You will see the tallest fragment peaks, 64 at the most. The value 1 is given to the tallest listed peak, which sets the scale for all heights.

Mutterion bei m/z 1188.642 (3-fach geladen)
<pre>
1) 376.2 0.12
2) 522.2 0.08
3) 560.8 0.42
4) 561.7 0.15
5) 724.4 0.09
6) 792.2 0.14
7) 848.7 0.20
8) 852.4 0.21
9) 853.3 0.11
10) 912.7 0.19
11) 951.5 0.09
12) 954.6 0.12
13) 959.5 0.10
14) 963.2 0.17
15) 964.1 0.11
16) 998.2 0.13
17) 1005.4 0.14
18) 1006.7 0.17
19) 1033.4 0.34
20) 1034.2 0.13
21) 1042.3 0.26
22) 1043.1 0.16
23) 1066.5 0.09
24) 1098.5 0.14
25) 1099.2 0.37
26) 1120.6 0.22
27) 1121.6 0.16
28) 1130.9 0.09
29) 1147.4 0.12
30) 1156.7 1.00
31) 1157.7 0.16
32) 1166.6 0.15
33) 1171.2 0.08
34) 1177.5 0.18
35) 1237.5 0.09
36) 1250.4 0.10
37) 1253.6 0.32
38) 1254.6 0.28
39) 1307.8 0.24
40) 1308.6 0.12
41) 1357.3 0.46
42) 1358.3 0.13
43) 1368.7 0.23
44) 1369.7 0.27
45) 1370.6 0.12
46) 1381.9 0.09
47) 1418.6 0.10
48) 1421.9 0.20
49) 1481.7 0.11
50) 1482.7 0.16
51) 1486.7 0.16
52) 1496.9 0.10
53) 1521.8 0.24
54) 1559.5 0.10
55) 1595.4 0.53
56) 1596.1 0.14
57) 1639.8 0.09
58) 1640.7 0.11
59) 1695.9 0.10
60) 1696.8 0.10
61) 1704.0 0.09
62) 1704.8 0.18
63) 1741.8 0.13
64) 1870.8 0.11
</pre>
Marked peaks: 560.8 b6++ | 1253.6 y9 | 1254.6 y9 isotope | 1042.3 b15++ | 1368.7 y10 | 1120.6 b6 | 852.4 y5 | 912.7 b12++ | 1006.7 b14++ | 963.2 b13++ | 1121.6 b6 isotope | 1166.6 y8 | 1005.4 b5 | 1098.5 b16++ | 376.2 y1 | 853.3 y5 isotope | 1481.7 y11 | 1250.4 b19++ | 951.5 y6 | 1639.8 y13
Sequence: [+229.1629]-AFAEK[+229.1629]N[+0.9840]NLSFIETSALDSTNVEEAFK[+229.1629], probability 90%; else [+229.1629]-AFAEK[+229.1629]NN[+0.9840]LSFIETSALDSTNVEEAFK[+229.1629], probability 5%
These differ only in where the modification sits.
PTMs: a TMT 6/10/11-plex tag on the N-terminus, a TMT 6/10/11-plex tag on K5, deamidation on N6 and a TMT 6/10/11-plex tag on K26
Intensity explained: 32%
Cleavages seen: 13 of 25
Species: Homo sapiens
Neutral mass: 3562.904 Da

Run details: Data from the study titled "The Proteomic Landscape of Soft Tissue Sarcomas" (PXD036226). The sample derives from Homo sapiens. Conditions of this sample: material: formalin-fixed paraffin-embedded tumour tissue; clinical group: soft tissue sarcoma; mixed: 10 sarcoma patient samples plus pooled reference; fraction: high-pH fraction 05. The peptides come from proteins digested with trypsin. Spectra from Orbitrap Fusion Lumos, fragmentation method CID. The fragment scans are low resolution (about ±0.5 m/z).